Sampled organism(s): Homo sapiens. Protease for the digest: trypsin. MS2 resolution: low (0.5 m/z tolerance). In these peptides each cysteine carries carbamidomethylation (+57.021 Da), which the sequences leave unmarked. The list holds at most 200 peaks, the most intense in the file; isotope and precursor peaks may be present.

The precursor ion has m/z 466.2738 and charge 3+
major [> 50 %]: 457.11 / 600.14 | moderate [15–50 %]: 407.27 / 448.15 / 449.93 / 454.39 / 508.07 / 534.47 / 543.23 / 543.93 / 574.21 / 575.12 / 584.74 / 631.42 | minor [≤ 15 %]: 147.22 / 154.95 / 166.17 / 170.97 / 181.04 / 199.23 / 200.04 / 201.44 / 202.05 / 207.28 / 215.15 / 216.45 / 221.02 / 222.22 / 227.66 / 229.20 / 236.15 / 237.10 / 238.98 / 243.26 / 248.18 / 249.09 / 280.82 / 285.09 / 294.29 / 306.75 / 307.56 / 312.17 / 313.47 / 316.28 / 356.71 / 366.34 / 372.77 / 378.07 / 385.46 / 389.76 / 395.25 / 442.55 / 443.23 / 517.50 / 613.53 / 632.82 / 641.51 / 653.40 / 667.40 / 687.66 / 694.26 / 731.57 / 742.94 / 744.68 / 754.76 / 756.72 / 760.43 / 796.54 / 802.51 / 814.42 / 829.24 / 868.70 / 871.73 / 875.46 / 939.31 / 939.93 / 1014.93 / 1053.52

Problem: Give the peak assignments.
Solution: 407.27 = y3 +LM(ox)Q, 372.77 = y6++ +TVH, 508.07 = y9++ +KAA, 653.40 = b6, 543.23 = b10-H2O++

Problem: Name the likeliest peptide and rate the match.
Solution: LIRKAATVHLM(ox)Q
Confidence: 95%

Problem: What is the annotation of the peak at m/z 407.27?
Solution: For m/z 407.27, the assignment is y3: the last 3 residues (LMQ), charge 1+.